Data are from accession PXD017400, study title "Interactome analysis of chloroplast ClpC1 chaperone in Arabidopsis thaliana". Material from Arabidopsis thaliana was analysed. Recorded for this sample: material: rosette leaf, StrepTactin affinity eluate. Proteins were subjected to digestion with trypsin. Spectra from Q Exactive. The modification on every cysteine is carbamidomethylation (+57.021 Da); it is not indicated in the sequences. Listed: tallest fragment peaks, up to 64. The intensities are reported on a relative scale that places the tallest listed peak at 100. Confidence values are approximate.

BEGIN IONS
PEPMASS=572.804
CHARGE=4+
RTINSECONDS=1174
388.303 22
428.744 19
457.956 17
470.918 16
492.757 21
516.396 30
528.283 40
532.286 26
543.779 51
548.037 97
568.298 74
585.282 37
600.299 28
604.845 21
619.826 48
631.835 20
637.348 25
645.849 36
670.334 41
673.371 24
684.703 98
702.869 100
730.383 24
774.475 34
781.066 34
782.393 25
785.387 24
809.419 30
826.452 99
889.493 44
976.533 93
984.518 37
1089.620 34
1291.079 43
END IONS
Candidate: VHGFKDTVNSNLSDEEKLKK
P(correct): 0.99
Lower-ranked matches: none close
PTMs: none | Molecular formula: C99H162N28O34 | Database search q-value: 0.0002 | Precursor neutral mass: 2287.187 Da
Peak labels: 702.869 (y12(2+)), 684.703 (y18(3+)), 548.037 (y19(4+)), 976.533 (y8), 568.298 (parent-H2O(4+)), 889.493 (y7), 645.849 (y11(2+)), 774.475 (y6), 1089.620 (y9), 516.396 (y4), 600.299 (b11(2+)), 637.348 (y11-NH3(2+)), 785.387 (b7), 730.383 (y19(3+))